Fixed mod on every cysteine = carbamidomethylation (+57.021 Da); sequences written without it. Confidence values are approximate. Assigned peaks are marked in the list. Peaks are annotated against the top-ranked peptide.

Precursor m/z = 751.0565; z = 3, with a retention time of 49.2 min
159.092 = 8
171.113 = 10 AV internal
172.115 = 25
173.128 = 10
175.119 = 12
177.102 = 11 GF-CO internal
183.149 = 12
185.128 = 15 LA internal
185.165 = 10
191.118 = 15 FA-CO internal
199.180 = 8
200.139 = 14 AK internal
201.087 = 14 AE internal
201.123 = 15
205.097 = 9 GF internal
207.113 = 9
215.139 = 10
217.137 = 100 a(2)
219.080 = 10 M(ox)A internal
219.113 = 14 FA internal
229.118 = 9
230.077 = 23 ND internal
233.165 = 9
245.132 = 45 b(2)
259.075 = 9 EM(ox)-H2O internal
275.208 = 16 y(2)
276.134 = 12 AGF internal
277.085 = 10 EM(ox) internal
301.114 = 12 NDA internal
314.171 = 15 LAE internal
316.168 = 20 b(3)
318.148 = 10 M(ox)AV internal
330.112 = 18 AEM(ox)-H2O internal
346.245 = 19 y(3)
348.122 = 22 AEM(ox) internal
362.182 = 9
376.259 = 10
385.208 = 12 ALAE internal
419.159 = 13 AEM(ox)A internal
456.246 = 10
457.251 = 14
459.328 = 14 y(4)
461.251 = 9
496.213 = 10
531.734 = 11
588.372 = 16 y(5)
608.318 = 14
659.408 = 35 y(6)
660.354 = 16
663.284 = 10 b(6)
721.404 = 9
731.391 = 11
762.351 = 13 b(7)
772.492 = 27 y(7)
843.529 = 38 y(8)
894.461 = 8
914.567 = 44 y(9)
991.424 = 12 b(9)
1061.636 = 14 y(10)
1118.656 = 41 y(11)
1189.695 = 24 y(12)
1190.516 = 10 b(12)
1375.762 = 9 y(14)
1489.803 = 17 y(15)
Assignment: MLAEM(ox)AVNDAAGFAALAEIAKK - near certain
Modifications: oxidation on M5
Formula: C98H163N25O31S2
Monoisotopic mass: 2250.1388 Da
Mass error: +3.9 ppm
Backbone bonds with an ion: 17 of 21
Measured neutral mass: 2250.148 Da
Order taken from the database: M1-L2, E4-A6

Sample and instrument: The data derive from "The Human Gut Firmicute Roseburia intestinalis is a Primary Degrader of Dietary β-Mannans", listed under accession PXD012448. This sample is of Roseburia intestinalis L1-82 origin. Sample conditions: strain: L1-82; genome: PRJNA30005; medium: YCFA with 0.5% glucose; time: mid-exponential phase. The peptides come from proteins digested with trypsin. MS instrument: Q Exactive | fragmentation: HCD.